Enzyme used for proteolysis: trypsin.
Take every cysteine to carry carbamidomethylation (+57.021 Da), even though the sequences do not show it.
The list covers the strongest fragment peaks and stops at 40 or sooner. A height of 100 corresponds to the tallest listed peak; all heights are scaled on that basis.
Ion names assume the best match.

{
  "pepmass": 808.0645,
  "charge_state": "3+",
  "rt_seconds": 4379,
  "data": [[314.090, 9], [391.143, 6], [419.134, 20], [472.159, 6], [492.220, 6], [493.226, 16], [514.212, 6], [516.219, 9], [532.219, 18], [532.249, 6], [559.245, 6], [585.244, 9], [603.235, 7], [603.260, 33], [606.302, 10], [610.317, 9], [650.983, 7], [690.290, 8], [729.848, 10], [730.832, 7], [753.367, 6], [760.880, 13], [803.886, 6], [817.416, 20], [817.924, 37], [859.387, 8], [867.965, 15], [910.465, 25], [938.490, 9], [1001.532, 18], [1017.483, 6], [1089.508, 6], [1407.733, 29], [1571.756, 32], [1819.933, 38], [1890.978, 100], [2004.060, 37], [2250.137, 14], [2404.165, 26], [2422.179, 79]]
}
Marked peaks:
- y4, 492.220
- y13²⁺, 760.880
- y14²⁺, 817.416
- y16, 1819.933
- y16²⁺, 910.465
- y17, 1890.978
- y18, 2004.060
- b4, 419.134
- b5, 532.219
- b6, 603.260
- b7, 690.290
- b14²⁺, 729.848
- b15, 1571.756
- b5-H2O, 514.212
- b6-H2O, 585.244
- b12-H2O²⁺, 606.302
- a4, 391.143
- precursor, 2422.179
- y14²⁺ isotope, 817.924
Best candidate: SSDELASVLNGRDNLFVIACNK, 0.90
Mods: only the fixed ones | Precursor error: -10.0 ppm | Intensity explained: 69% | Precursor neutral mass: 2421.172 Da | Order taken from the database: S1-E4, N10-N14, F16-I18, A19-K22